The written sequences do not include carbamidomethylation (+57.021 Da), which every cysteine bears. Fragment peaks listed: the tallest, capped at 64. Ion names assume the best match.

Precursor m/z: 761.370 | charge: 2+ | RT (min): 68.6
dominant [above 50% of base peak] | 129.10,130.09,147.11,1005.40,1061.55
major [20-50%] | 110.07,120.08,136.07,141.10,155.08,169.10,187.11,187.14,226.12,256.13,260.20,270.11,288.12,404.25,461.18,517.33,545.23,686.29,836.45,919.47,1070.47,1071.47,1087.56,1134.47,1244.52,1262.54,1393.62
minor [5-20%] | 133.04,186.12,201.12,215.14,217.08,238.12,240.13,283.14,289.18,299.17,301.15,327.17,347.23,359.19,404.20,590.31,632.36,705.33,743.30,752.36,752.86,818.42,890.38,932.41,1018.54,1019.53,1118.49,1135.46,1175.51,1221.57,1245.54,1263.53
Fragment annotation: [(147.11, "y1+ +K"), (260.20, "y2+ +I"), (347.23, "y3+ +S"), (404.25, "y4+ +G"), (517.33, "y5+ +I"), (632.36, "y6+ +D"), (836.45, "y8+ +GF"), (1061.55, "y10+ +PQ"), (1393.62, "y13+ +GDC"), (186.12, "b2+ +KG"), (301.15, "b3+ +D"), (461.18, "b4+ +C"), (686.29, "b6+ +PQ"), (743.30, "b7+ +G"), (890.38, "b8+ +F"), (1005.40, "b9+ +D"), (1118.49, "b10+ +I"), (1175.51, "b11+ +G"), (1262.54, "b12+ +S"), (129.10, "y1-H2O+"), (130.09, "y1-NH3+"), (169.10, "b2-NH3+"), (283.14, "b3-H2O+"), (1244.52, "b12-H2O+"), (752.36, "prec-H2O++"), (752.86, "prec-NH3++"), (201.12, "int. SI"), (226.12, "int. PQ"), (545.23, "int. PQGFD"), (120.08, "imm. F"), (133.04, "imm. C(cam)")]
What it could be: {"KGDCPQGFDIGSIK": "very high"}
Elemental formula: C65H104N18O22S
Calculated mass: 1520.7293 Da
Bonds covered: 12 of 13
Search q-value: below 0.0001
Precursor neutral mass: 1520.725 Da

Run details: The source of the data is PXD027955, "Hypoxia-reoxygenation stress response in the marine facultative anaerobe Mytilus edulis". Species sampled: Mytilus edulis. Conditions of this sample: material: digestive gland mitochondria; extract: phosphoprotein enrichment; treatment: normoxic control. Cleavage enzyme: trypsin. MS instrument: Q Exactive.